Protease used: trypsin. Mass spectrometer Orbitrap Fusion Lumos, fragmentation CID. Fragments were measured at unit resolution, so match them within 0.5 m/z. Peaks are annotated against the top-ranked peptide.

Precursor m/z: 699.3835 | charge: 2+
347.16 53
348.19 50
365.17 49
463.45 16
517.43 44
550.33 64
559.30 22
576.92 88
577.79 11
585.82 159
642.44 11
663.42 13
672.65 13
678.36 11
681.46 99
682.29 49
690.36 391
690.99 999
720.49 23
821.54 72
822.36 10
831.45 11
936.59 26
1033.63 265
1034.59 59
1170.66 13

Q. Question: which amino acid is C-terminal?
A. That is lysine (K).

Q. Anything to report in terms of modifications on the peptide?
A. Yes, this peptide has a TMT 6/10/11-plex tag on K11.

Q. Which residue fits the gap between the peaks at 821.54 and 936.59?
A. The difference is 115.05, which corresponds to aspartate (D), residue mass 115.03.

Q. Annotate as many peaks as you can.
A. 550.33 (y3+ +SSK(+229.16)), 663.42 (y4+ +I), 720.49 (y5+ +G), 821.54 (y6+ +T), 936.59 (y7+ +D), 1033.63 (y8+ +P), 517.43 (y8++), 585.82 (y9++ +H), 365.17 (b3+ +QVH), 678.36 (b6+ +PDT), 576.92 (y9-H2O++), 347.16 (b3-H2O+), 559.30 (b5-H2O+), 831.45 (b8-NH3+), 690.36 (prec-H2O++), 822.36 (y6+ iso1), 1034.59 (y8+ iso1)

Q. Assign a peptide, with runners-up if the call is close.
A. QVHPDTGISSK(+229.16)
Confidence: secure, 99%

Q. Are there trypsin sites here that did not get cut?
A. Count: 0.

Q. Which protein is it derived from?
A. Histone H2B type 3-B (H2BC26, Q8N257), residues 48 to 58; the same sequence is also encoded elsewhere (other genes: 14).

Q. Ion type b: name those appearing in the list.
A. b3 and b6.

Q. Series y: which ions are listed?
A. y3, y4, y5, y6, y7, y8 and y9.